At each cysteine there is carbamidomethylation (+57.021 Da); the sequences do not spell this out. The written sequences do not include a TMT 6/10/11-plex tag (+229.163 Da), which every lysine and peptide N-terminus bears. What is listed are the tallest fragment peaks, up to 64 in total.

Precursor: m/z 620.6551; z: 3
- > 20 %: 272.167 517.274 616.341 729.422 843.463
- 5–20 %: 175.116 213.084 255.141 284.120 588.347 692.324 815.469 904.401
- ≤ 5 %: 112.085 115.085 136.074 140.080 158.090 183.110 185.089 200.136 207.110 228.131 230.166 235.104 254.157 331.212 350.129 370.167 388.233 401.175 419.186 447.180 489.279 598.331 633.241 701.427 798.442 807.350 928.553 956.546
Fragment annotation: {"112.085": "R-NH3 immonium", "136.074": "Y immonium", "158.090": "y1-NH3+", "175.116": "y1+", "185.089": "internal PD-CO", "200.136": "internal LN-CO", "207.110": "internal AY-CO", "213.084": "internal PD", "228.131": "internal LN", "230.166": "intact tag", "235.104": "internal AY", "254.157": "y2-H2O+", "255.141": "y2-NH3+", "272.167": "y2+", "284.120": "internal PDA", "331.212": "b1+", "350.129": "internal DAY", "370.167": "y3-NH3+", "388.233": "b2+", "447.180": "internal PDAY", "489.279": "a3+", "517.274": "b3+", "588.347": "a4+", "598.331": "b4-H2O+", "616.341": "b4+", "633.241": "internal PDAYAD", "692.324": "y6+", "701.427": "a5+", "729.422": "b5+", "807.350": "y7+", "815.469": "a6+", "843.463": "b6+", "904.401": "y8+", "928.553": "a7+", "956.546": "b7+"}
Proposed peptide: TGEVLNIPDAYADPR (99%)
Explained intensity: 97%
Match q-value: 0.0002
Measured neutral mass: 1858.943 Da
Order not fixed by the main ion series: A10-D13

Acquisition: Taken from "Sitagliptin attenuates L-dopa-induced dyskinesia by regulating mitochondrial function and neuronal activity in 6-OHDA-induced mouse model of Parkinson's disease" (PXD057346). The sample was prepared from Mus musculus. Enzymatic digestion was performed using trypsin. Mass spectrometer: Orbitrap Exploris 240. Fragmentation method: HCD.